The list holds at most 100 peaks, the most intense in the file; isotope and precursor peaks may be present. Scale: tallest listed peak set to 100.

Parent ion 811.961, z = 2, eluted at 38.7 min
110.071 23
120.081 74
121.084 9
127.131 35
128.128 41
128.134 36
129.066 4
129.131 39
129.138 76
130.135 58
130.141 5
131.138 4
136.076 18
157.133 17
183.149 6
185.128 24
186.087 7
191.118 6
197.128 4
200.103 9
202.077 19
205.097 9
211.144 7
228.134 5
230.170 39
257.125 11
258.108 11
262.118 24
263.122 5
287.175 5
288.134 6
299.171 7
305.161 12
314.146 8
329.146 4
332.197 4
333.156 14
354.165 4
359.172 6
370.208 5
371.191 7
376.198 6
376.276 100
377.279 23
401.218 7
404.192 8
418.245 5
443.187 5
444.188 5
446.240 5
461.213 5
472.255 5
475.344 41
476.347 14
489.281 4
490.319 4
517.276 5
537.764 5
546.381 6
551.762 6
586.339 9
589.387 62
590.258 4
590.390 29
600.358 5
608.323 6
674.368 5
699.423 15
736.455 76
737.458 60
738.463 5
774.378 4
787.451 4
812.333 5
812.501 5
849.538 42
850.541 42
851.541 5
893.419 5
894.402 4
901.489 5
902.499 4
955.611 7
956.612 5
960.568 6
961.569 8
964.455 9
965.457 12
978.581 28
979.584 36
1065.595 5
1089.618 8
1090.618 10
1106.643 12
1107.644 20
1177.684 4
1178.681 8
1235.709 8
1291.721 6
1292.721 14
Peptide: LAFGGAQELFNVK[TMT6plex] - confident
Modified residues: a TMT 6/10/11-plex tag on K13
Elemental formula: C73[13C]4H120N17[15N]O20
Cleavages seen: 10 of 12
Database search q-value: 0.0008
Precursor neutral mass: 1621.907 Da
Annotation: 376.276 [y1], 475.344 [y2], 589.387 [y3], 736.455 [y4], 849.538 [y5], 978.581 [y6], 1106.643 [y7], 1177.684 [y8], 1291.721 [y10], 185.128 [b2], 332.197 [b3], 446.240 [b5], 517.276 [b6], 774.378 [b8], 960.568 [y6-H2O], 1089.618 [y7-NH3], 157.133 [a2], 418.245 [a5], 489.281 [a6], 129.066 [internal GA], 186.087 [internal GGA], 200.103 [internal AQ], 205.097 [internal FG], 257.125 [internal GAQ], 258.108 [internal QE], 262.118 [internal FN], 314.146 [internal GGAQ], 329.146 [internal AQE], 333.156 [internal AFGG], 371.191 [internal QEL], 120.081 [immonium F], 230.170 [intact tag], 127.131 [tag reporter], 128.128 [tag reporter], 128.134 [tag reporter], 129.131 [tag reporter], 129.138 [tag reporter], 130.135 [tag reporter], 130.141 [tag reporter], 131.138 [tag reporter], 121.084 [immonium F iso1], 263.122 [internal FN iso1], 377.279 [y1 iso1], 476.347 [y2 iso1], 590.390 [y3 iso1], 737.458 [y4 iso1], 738.463 [y4 iso2], 850.541 [y5 iso1], 851.541 [y5 iso2], 1090.618 [y7-NH3 iso1]

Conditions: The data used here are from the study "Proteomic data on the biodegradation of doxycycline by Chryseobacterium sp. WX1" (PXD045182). The sample was obtained from Chryseobacterium sp. P567. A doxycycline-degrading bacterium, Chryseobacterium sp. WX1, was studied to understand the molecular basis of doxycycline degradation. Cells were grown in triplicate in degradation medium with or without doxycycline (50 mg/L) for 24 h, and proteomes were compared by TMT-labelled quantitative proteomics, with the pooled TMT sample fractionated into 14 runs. The sample: strain: WX1; material: cells; time: 24 h; medium: doxycycline degradation medium. The protein sample was treated with trypsin for digestion. Mass spectrometer Orbitrap Exploris 480, fragmentation HCD.